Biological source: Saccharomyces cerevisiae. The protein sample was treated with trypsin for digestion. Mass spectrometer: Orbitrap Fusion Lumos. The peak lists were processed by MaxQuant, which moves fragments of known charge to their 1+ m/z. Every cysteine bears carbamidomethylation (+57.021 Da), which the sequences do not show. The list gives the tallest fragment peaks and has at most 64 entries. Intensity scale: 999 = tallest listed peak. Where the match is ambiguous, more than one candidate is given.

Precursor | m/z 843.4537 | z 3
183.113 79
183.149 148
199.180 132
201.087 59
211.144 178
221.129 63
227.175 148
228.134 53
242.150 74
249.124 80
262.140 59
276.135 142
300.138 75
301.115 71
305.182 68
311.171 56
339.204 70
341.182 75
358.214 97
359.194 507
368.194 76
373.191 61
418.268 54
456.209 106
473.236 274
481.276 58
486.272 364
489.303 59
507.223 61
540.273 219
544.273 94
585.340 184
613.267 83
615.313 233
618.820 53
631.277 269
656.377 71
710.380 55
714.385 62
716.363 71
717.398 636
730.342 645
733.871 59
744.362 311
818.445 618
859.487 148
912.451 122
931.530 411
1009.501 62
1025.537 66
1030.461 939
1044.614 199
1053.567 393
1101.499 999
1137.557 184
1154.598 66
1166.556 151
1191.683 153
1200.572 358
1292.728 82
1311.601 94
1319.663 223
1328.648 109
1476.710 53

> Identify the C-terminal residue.
Lysine, K.

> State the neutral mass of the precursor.
Applying (m/z − 1.00728) × 3 yields 2527.339 Da.

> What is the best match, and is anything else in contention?
LLANGYTFEQVTFLLTPMALTGK (prob. 99%)

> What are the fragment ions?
{"y7": 717.398, "y8": 818.445, "y9": 931.530, "b6-NH3": 615.313, "b12-H2O": 1319.663, "y10": 1044.614, "b10": 1137.557, "y11": 1191.683, "b2": 227.175, "a2": 199.180, "y12": 1292.728, "internal-PMA": 300.138, "b7-NH3": 716.363, "y3": 305.182, "b9": 1009.501, "y5": 489.303, "y4": 418.268}